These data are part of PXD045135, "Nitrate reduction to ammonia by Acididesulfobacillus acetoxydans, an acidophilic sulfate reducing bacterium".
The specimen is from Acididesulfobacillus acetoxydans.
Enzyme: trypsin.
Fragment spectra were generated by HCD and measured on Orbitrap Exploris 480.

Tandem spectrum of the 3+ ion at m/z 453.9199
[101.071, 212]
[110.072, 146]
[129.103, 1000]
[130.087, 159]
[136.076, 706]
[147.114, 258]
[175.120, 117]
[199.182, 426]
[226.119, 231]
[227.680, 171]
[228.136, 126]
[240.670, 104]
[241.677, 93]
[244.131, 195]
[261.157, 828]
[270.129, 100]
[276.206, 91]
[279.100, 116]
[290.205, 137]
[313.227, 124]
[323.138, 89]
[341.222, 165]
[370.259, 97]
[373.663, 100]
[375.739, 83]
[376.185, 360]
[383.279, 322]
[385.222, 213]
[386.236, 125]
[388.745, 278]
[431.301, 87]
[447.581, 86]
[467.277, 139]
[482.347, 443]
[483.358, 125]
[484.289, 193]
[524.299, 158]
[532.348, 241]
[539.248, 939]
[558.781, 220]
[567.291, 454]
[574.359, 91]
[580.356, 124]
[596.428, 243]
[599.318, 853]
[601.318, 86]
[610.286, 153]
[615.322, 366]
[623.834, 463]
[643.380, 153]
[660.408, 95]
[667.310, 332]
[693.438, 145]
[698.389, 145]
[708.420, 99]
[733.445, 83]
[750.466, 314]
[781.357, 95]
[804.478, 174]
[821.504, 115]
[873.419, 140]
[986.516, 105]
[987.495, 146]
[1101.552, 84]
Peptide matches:
- LIRVPNGAYDNK | 99%
Modified residues: none | Calculated monoisotopic mass: 1358.7306 Da | Precursor error: +5.3 ppm | Protein match: Glycoside hydrolase/deacetylase, beta/alpha-barrel (DEACI_1891, A0A8S0XWS8) | Species: Acididesulfobacillus acetoxydans | Neutral mass: 1358.738 Da | Order not shown by the fragments: none
Peak identities:
129.103 → y1-H2O
130.087 → y1-NH3
136.076 → imm Y
147.114 → y1
199.182 → a2
241.677 → b4 2+
244.131 → y2-NH3
261.157 → y2
270.129 → y4 2+
279.100 → internal-YD
290.205 → b5 2+
375.739 → b7 2+
376.185 → y3
383.279 → b3
467.277 → internal-RVPN
482.347 → b4
539.248 → y4
558.781 → y10-NH3 2+
567.291 → y10 2+
610.286 → y5
615.322 → y11-NH3 2+
623.834 → y11 2+
667.310 → y6
693.438 → b6
733.445 → b7-NH3
750.466 → b7
781.357 → y7
804.478 → b8-NH3
821.504 → b8
Likely co-fragmented peptide: RIDVDVQTGKVK [z=3] - b3 385.222, y4 431.301, b4 484.289, y5 532.348, b5 599.318, y6 660.408, b6 698.389